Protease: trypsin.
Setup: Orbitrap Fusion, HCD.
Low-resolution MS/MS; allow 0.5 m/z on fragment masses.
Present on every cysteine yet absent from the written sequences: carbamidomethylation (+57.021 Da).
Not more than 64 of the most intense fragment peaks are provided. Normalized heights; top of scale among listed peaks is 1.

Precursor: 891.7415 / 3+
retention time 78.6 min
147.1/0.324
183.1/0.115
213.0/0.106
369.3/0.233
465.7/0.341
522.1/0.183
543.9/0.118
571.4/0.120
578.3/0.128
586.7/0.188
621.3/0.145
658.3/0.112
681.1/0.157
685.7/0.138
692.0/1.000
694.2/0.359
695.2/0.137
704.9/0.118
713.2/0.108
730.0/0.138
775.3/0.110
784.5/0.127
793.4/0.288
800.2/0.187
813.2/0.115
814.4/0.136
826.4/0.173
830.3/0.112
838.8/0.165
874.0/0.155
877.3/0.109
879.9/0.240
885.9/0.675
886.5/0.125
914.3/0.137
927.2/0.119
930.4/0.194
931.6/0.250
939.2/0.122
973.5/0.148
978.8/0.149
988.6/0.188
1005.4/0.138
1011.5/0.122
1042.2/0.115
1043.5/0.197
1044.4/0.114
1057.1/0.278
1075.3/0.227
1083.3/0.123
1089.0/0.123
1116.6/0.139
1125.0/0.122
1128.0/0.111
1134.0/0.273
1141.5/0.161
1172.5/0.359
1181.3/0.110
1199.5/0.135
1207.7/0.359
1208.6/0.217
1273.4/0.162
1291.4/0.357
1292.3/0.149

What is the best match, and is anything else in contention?
- EEDSTHNFDTDPIELHVDGDFIK 99%

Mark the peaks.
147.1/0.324 y1
183.1/0.115 ?
213.0/0.106 ?
369.3/0.233 ?
465.7/0.341 y8^2+
522.1/0.183 y4
543.9/0.118 ?
571.4/0.120 ?
578.3/0.128 ?
586.7/0.188 y10^2+
621.3/0.145 ?
658.3/0.112 ?
681.1/0.157 ?
685.7/0.138 b12-H2O^2+
692.0/1.000 y12^2+
694.2/0.359 y6
695.2/0.137 y6 13C
704.9/0.118 y18^3+
713.2/0.108 ?
730.0/0.138 ?
775.3/0.110 y7-H2O
784.5/0.127 ?
793.4/0.288 y7
800.2/0.187 ?
813.2/0.115 b7
814.4/0.136 ?
826.4/0.173 ?
830.3/0.112 ?
838.8/0.165 ?
874.0/0.155 ?
877.3/0.109 ?
879.9/0.240 ?
885.9/0.675 parent-H2O^3+
886.5/0.125 ?
914.3/0.137 ?
927.2/0.119 ?
930.4/0.194 y8
931.6/0.250 ?
939.2/0.122 ?
973.5/0.148 ?
978.8/0.149 ?
988.6/0.188 ?
1005.4/0.138 ?
1011.5/0.122 ?
1042.2/0.115 ?
1043.5/0.197 y9
1044.4/0.114 y9 13C
1057.1/0.278 ?
1075.3/0.227 b9
1083.3/0.123 ?
1089.0/0.123 ?
1116.6/0.139 ?
1125.0/0.122 b20-H2O^2+
1128.0/0.111 ?
1134.0/0.273 b20^2+
1141.5/0.161 y20-H2O^2+
1172.5/0.359 y10
1181.3/0.110 ?
1199.5/0.135 ?
1207.7/0.359 b21^2+
1208.6/0.217 ?
1273.4/0.162 ?
1291.4/0.357 b11
1292.3/0.149 b11 13C

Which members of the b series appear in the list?
b7, b9, b11, b20 and b21.

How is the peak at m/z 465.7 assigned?
The ion y8^2+ accounts for m/z 465.7: the last 8 residues (HVDGDFIK), charge 2+.

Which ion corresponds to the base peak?
m/z 692.0, ion y12^2+, the last 12 residues (PIELHVDGDFIK), charge 2+.